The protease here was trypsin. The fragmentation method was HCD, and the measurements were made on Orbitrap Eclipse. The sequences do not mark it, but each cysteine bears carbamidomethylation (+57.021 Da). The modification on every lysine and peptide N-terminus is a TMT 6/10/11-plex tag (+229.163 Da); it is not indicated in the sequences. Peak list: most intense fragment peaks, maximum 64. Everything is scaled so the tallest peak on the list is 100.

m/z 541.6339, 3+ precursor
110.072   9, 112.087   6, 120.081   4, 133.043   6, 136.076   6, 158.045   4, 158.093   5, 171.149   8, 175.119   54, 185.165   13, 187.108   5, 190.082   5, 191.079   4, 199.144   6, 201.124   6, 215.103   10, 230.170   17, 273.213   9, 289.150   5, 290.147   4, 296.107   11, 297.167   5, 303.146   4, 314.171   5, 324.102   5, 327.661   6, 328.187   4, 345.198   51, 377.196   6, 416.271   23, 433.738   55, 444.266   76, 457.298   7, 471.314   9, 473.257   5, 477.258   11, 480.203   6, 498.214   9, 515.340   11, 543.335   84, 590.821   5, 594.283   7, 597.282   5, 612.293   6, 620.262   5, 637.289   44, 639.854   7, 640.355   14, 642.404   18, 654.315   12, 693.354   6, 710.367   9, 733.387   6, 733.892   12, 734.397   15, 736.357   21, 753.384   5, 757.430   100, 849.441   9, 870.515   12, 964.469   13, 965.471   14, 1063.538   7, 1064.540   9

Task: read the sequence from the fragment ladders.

A neutral mass of 1621.880 Da follows from the precursor at m/z 541.6339 with charge 3+.

In the y series, reading runs from the C-terminus and begins at water plus a proton (19.018):
y1 175.119: +156.101 = R
y ion 654.315: +479.196 = a stretch of undetermined residues
y ion 753.384: +99.069 = V
From: last y ion; to: whole peptide (MH+); difference: 869.50 = a stretch of undetermined residues

b series from the N-terminal end, starting value H+ (1.007):
b1 345.198: +344.191 = D with the terminal +229.16
b2 444.266: +99.068 = V
b3 543.335: +99.069 = V
b4 642.404: +99.069 = V
b5 757.430: +115.026 = D
b6 870.515: +113.085 = L/I

That gives DVVVDLV[479.196 Da]R; these steps do not settle the rest. Leu and Ile weigh the same, so both are written L.

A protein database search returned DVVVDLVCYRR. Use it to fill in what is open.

479.196 Da is C[Carbamidomethyl]YR, whose residues add up to 479.195.
Peptide mass: 1621.881 Da (calculated).

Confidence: near certain
Peak labels: [(112.087, "imm R-17"), (133.043, "imm C(cam)"), (136.076, "imm Y"), (158.093, "y1-17"), (171.149, "internal VV-28"), (175.119, "y1"), (187.108, "internal VD-28"), (199.144, "internal VV"), (215.103, "internal VD"), (230.170, "cleaved tag"), (296.107, "internal CY-28"), (314.171, "internal VVD"), (324.102, "internal CY"), (327.661, "y4(2+)"), (328.187, "internal VDL"), (345.198, "b1"), (377.196, "y5(2+)"), (416.271, "a2"), (433.738, "y6(2+)"), (444.266, "b2"), (477.258, "y3-17"), (480.203, "internal CYR"), (515.340, "a3"), (543.335, "b3"), (637.289, "y4-17"), (639.854, "y10(2+)"), (642.404, "b4"), (654.315, "y4"), (736.357, "y5-17"), (753.384, "y5"), (757.430, "b5"), (849.441, "y6-17"), (870.515, "b6"), (964.469, "y7-17"), (965.471, "y7-17 iso1"), (1063.538, "y8-17"), (1064.540, "y8-17 iso1")]